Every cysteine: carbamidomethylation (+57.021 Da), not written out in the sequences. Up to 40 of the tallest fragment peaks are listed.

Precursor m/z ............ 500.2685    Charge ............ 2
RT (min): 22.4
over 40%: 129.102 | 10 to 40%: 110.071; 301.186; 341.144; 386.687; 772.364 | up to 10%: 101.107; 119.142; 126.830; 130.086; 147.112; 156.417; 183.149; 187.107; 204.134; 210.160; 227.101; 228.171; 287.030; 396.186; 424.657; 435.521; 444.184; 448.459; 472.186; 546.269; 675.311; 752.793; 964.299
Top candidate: KVPENMPGK
Est. probability: 99%
PTMs: none
Formula: C43H74N12O13S
Explained intensity: 83%
Bonds covered: 6 of 8
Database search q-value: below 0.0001
From protein: Lysine--tRNA ligase (lysS, A0AA87TFK7)
Protein positions: 82-90
Observed mass: 998.522 Da
Ion assignments:
147.112 → y(1)
204.134 → y(2)
301.186 → y(3)
546.269 → y(5)
675.311 → y(6)
772.364 → y(7)
386.687 → y(7)++
228.171 → b(2)
129.102 → y(1)-H2O
130.086 → y(1)-NH3
187.107 → y(2)-NH3
210.160 → b(2)-H2O
101.107 → a(1)
341.144 → internal-PEN
472.186 → internal-PENM

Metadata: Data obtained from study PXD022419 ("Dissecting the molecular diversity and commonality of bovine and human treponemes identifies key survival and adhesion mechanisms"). Sample conditions: material: cell pellet. Digestion: trypsin. Spectrometer: Q Exactive.